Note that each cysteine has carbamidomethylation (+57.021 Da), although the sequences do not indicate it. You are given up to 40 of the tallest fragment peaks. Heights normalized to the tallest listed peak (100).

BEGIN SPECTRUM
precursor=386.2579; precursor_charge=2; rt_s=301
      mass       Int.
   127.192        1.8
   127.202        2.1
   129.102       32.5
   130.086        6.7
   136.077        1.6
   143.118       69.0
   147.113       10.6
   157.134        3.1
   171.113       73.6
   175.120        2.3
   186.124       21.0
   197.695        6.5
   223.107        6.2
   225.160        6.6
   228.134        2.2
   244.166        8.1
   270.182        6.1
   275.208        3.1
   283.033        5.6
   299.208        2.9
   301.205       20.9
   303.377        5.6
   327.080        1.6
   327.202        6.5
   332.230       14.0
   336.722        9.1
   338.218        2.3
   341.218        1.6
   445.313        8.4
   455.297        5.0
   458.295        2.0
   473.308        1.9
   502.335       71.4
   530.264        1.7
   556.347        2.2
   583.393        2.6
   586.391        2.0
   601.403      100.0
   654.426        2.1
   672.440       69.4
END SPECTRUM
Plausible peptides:
  VAVGIGKK (99%)
Precursor error: -0.2 ppm
Backbone bonds with an ion: 7 of 7
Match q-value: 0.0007
Neutral mass: 770.501 Da
Peak labels: y1 = 147.113; y2 = 275.208; y3 = 332.230; y4 = 445.313; y5 = 502.335; y6 = 601.403; y6++ = 301.205; y7 = 672.440; y7++ = 336.722; b2 = 171.113; b3 = 270.182; b4 = 327.202; y1-H2O = 129.102; y1-NH3 = 130.086; a2 = 143.118; a4 = 299.208; int. GK = 186.124; int. AVG = 228.134; int. AVGI = 341.218

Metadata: Peptides were generated by digestion with trypsin. The spectra were recorded with HCD fragmentation.